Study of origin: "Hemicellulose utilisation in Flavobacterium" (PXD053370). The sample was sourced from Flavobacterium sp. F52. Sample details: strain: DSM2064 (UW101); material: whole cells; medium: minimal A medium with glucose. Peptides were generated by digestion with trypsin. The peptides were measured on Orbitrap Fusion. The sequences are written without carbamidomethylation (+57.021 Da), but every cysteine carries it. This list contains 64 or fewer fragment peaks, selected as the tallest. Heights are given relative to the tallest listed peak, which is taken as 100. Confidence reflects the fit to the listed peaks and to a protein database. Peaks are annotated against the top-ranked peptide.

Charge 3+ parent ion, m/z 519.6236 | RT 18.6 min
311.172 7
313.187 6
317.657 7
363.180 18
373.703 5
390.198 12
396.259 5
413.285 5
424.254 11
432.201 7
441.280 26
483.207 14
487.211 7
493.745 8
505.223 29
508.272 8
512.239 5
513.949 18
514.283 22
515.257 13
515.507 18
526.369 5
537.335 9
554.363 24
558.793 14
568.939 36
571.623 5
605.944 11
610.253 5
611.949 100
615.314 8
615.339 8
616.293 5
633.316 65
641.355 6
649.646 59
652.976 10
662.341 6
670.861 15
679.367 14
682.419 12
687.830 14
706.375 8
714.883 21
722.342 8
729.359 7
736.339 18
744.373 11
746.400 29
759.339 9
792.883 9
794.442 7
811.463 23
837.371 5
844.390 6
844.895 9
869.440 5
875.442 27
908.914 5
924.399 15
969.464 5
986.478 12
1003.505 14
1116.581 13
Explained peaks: 390.198 y(3), 505.223 y(4), 633.316 y(5), 746.400 y(6), 373.703 y(6)²⁺, 875.442 y(7), 1003.505 y(8), 1116.581 y(9), 558.793 y(9)²⁺, 615.339 y(10)²⁺, 679.367 y(11)²⁺, 714.883 y(12)²⁺, 441.280 b(4), 554.363 b(5), 682.419 b(6), 811.463 b(7), 641.355 b(11)²⁺, 487.211 y(4)-H2O, 616.293 y(5)-NH3, 986.478 y(8)-NH3, 493.745 y(8)-NH3²⁺, 706.375 y(12)-NH3²⁺, 311.172 b(3)-NH3, 424.254 b(4)-NH3, 537.335 b(5)-NH3, 794.442 b(7)-NH3, 413.285 a(4), 526.369 a(5), 513.949 p-NH3³⁺, 313.187 int AQI, 514.283 p-NH3³⁺ isotope
Putative IDs:
* KAQILQEIKDNEK (firm)
Modified residues: none | Monoisotopic mass: 1555.8570 Da | Mass error: -5.1 ppm | Matched intensity: 50% | Backbone bonds with an ion: 11 of 12 | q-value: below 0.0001 | Measured neutral mass: 1555.849 Da